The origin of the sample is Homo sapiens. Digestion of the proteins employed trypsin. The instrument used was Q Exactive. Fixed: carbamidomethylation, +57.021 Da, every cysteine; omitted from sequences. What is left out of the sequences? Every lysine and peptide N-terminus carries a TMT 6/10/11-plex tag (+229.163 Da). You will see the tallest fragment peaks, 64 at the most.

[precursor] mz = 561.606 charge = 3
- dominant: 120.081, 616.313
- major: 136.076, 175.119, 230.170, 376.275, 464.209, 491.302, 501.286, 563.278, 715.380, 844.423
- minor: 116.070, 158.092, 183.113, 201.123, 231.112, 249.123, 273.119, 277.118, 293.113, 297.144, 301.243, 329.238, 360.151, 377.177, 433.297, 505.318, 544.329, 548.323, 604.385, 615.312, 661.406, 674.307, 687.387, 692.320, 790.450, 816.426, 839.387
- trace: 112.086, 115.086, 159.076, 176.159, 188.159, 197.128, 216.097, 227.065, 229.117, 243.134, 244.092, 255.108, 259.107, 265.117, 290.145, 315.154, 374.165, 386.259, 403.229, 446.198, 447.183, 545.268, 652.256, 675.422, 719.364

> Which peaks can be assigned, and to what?
112.086: imm R-NH3
120.081: imm F
158.092: y1-NH3+
175.119: y1+
201.123: internal VE-CO
229.117: internal VE
230.170: tag ion
249.123: internal EF-CO
259.107: internal EF-H2O
273.119: y2-NH3+
277.118: internal EF
290.145: y2+
301.243: a1+
329.238: b1+
360.151: y3-NH3+
377.177: y3+
386.259: b2+
446.198: y4-H2O+
447.183: y4-NH3+
464.209: y4+
501.286: b3+
545.268: y5-H2O+
563.278: y5+
616.313: b4+
674.307: y6-H2O+
687.387: a5+
692.320: y6+
715.380: b5+
816.426: a6+
839.387: y7+
844.423: b6+

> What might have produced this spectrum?
VGDDVEFEVSSDR 99%

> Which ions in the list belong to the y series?
y1, y2, y3, y4, y5, y6 and y7.